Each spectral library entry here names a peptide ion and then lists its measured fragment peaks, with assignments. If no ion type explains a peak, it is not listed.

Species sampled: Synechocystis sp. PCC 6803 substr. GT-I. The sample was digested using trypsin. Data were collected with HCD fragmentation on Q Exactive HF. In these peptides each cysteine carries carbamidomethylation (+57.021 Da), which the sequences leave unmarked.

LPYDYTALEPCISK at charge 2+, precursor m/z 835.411
129.102	8	y1-H2O
136.076	20	imm. Y
147.113	9	y1
183.149	26	a2
211.144	26	b2
230.096	5	int(PC-CO)
233.128	25	int(PY-CO)
234.145	19	y2
258.091	11	int(PC)
261.124	13	int(PY)
279.098	5	int(YD)
347.228	7	y3
371.175	9	int(PCI)
374.208	7	b3
376.150	48	int(PYD)
458.208	6	int(PCIS)
489.234	21	b4
539.214	15	int(PYDY)
604.312	100	y5
624.302	11	a5
640.261	8	int(PYDYT)
652.297	8	b5
711.298	9	int(PYDYTA)
715.344	12	y6-H2O
733.354	25	y6
769.862	6	y13-H2O 2+
778.868	29	y13 2+
796.388	6	a7
824.384	12	b7
826.402	5	precursor-H2O 2+
846.439	27	y7
917.477	35	y8
937.465	4	b8
1018.524	46	y9
1066.511	11	b9
1181.590	24	y10
1296.616	33	y11
1459.677	32	y12
1556.717	5	y13
Certainty: 0.99

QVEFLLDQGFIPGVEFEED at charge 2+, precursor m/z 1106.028
155.082	5	int(PG)
229.118	3	int(VE)
241.081	4	int(EE-H2O)
245.077	12	y2-H2O
249.123	5	int(EF-CO)
254.150	7	int(PGV)
259.092	5	int(EE)
263.088	6	y2
277.119	10	int(EF)
357.177	5	b3
374.118	3	y3-H2O
383.193	28	int(PGVE)
388.150	3	int(EFE-H2O)
406.161	5	int(EFE)
487.218	8	b4-NH3
489.272	3	int(VEFL)
504.246	5	b4
530.261	11	int(PGVEF)
539.198	3	y4
599.319	3	b5-H2O
600.304	8	b5-NH3
617.331	8	b5
659.303	15	int(PGVEFE)
713.387	4	b6-NH3
730.412	5	b6
827.430	4	b7-H2O
845.443	4	b7
903.371	7	y8-H2O
921.384	100	y8
955.486	3	b8-H2O
973.499	3	b8
1013.495	7	b9-NH3
1030.523	7	b9
1034.465	9	y9
1159.578	5	b10-H2O
1160.566	4	b10-NH3
1177.590	11	b10
1272.656	4	b11-H2O
1290.679	6	b11
Certainty: 0.99

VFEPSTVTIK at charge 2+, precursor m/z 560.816
84.045	4	imm. E-H2O
84.082	4	imm. K-NH3
86.097	35	imm. L/I
120.081	74	imm. F
129.103	5	y1-H2O
130.087	4	y1-NH3
147.113	9	y1
219.149	100	a2
247.144	60	b2
249.124	8	int(FE-CO)
277.118	14	int(FE)
348.193	3	a3
361.245	14	y3
373.227	20	y7 2+
376.187	7	b3
385.209	3	int(PSTV)
460.314	6	y4
486.257	5	int(PSTVT)
599.341	3	int(PSTVTI)
648.394	8	y6
745.446	82	y7
856.477	14	y8-H2O
874.489	29	y8
1021.556	9	y9
Certainty: 0.99